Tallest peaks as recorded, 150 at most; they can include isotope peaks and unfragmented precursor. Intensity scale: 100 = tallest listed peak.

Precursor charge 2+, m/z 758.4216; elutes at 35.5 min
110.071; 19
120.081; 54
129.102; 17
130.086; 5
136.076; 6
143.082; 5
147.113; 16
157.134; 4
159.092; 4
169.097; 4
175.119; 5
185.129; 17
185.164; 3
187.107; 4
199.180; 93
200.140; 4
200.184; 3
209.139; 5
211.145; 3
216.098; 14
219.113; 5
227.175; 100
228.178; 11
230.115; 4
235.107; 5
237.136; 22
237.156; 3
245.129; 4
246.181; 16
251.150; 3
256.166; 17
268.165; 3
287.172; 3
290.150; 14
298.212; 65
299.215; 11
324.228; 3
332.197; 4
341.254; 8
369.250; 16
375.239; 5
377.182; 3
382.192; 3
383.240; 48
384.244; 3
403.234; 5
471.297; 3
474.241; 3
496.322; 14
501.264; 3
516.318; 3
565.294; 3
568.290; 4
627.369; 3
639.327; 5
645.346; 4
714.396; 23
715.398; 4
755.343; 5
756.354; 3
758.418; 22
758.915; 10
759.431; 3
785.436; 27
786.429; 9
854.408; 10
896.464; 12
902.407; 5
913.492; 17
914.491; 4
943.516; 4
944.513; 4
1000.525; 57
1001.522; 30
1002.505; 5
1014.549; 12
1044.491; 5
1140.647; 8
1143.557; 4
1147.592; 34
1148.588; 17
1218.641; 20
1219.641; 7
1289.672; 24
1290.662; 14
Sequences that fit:
  LLAAFSQASMIHVK | 99%
Modifications: none
Elemental formula: C69H114N18O18S
Intensity explained: 85%
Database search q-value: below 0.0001
Order not fixed by the main ion series: none
Fragment annotation: 110.071 [immonium H]; 120.081 [immonium F]; 129.102 [y1-H2O]; 130.086 [y1-NH3]; 143.082 [internal AA]; 147.113 [y1]; 157.134 [internal LA-CO]; 185.129 [internal LA]; 199.180 [a2]; 200.184 [a2 iso1]; 209.139 [internal HV-CO]; 216.098 [internal SQ]; 219.113 [internal AF]; 227.175 [b2]; 228.178 [b2 iso1]; 235.107 [internal FS]; 237.136 [internal HV]; 246.181 [y2]; 251.150 [internal IH]; 256.166 [internal LAA]; 290.150 [internal AAF]; 298.212 [b3]; 299.215 [b3 iso1]; 341.254 [a4]; 369.250 [b4]; 377.182 [internal AAFS]; 382.192 [internal MIH]; 383.240 [y3]; 384.244 [y3 iso1]; 403.234 [internal LAAF]; 496.322 [y4]; 516.318 [b5]; 565.294 [y10-H2O²⁺]; 627.369 [y5]; 714.396 [y6]; 715.398 [y6 iso1]; 758.418 [p²⁺]; 758.915 [p²⁺ iso1]; 785.436 [y7]; 896.464 [y8-NH3]; 913.492 [y8]; 914.491 [y8 iso1]; 1000.525 [y9]; 1001.522 [y9 iso1]; 1002.505 [b10-H2O]; 1147.592 [y10]; 1148.588 [y10 iso1]; 1218.641 [y11]; 1219.641 [y11 iso1]; 1289.672 [y12]

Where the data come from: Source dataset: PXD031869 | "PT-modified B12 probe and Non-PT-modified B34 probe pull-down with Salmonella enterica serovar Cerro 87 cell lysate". The sample material stems from Salmonella enterica subsp. enterica serovar Cerro. The sample: strain: Cerro 87; material: cell lysate pull-down; medium: LB; treatment: PT-modified DNA probe B12 pull-down. The protease used was trypsin. Which instrument? Q Exactive.